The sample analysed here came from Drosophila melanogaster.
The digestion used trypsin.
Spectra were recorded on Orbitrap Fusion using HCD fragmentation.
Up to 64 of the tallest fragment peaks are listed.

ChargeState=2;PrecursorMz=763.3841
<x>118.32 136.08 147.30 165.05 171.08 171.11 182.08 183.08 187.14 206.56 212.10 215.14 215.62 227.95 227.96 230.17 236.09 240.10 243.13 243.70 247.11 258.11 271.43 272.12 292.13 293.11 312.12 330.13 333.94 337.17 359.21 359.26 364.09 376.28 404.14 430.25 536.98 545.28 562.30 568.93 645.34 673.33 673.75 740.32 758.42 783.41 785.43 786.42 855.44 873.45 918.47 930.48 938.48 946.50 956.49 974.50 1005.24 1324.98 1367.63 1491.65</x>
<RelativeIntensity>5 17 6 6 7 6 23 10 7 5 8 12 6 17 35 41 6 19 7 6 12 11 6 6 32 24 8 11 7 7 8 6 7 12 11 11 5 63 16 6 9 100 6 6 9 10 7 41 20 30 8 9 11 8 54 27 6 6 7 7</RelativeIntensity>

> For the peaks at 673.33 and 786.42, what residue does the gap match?
Taking the difference yields 113.09, in agreement with leucine or isoleucine (L/I), residue mass 113.08.

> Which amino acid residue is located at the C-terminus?
It is tyrosine (Y).

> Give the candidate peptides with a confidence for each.
1) (+229.16)-EADQLSTLEQY, almost certain, 99%

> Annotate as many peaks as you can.
136.08 -> imm. Y | 182.08 -> y1 | 187.14 -> internal TL-CO | 215.14 -> internal TL | 230.17 -> tag ion | 240.10 -> internal EQ-H2O | 243.13 -> internal LE | 258.11 -> internal EQ | 292.13 -> y2-H2O | 293.11 -> y2-NH3 | 359.21 -> b1 | 430.25 -> b2 | 545.28 -> b3 | 645.34 -> a4 | 673.33 -> b4 | 758.42 -> a5 | 786.42 -> b5 | 855.44 -> b6-H2O | 873.45 -> b6 | 946.50 -> a7 | 956.49 -> b7-H2O | 974.50 -> b7

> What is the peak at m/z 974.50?
That's b7 at m/z 974.50, in other words the first 7 residues (EADQLST), charge 1+.